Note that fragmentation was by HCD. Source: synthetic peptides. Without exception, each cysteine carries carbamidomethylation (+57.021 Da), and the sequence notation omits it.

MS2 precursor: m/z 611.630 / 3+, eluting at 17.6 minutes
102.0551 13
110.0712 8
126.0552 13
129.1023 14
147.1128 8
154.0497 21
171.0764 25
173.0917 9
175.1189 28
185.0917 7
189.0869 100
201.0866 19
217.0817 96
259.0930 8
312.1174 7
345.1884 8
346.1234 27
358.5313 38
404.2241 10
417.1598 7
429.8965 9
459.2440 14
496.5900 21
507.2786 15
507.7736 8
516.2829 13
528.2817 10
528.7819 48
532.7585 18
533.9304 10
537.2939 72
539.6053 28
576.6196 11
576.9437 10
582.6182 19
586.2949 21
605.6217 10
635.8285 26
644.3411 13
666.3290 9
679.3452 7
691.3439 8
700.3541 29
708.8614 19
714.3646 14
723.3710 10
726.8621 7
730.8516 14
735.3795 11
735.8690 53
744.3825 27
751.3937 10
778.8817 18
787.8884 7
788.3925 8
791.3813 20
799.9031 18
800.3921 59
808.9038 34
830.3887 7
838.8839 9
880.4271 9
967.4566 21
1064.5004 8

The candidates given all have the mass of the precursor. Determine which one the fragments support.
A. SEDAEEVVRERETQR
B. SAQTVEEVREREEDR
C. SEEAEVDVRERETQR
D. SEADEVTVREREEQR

Candidate C. The b and y ion matches total 7 for A, 1 for B, 11 for C and 3 for D.

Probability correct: 99%
Peak identities:
  189.0869 a2
  217.0817 b2
  537.2939 y8++
  800.3921 y6-H2O
  735.8690 y12-NH3++
  528.7819 y8-NH3++
  808.9038 y13++
  700.3541 y11-NH3++
  539.6053 y13+++
  175.1189 y1
  346.1234 b3
  744.3825 y12++
  635.8285 y10-NH3++
  586.2949 y9-NH3++
  496.5900 y12+++
  708.8614 y11++
  582.6182 y14+++
  201.0866 int EA
  799.9031 y13-H2O++
  102.0551 immonium E
  644.3411 y10++
  735.3795 y12-H2O++
  528.2817 y8-H2O++
  605.6217 p-H2O+++
  404.2241 y3
  173.0917 int EA-CO
  259.0930 int EE
  345.1884 y5++
  417.1598 b4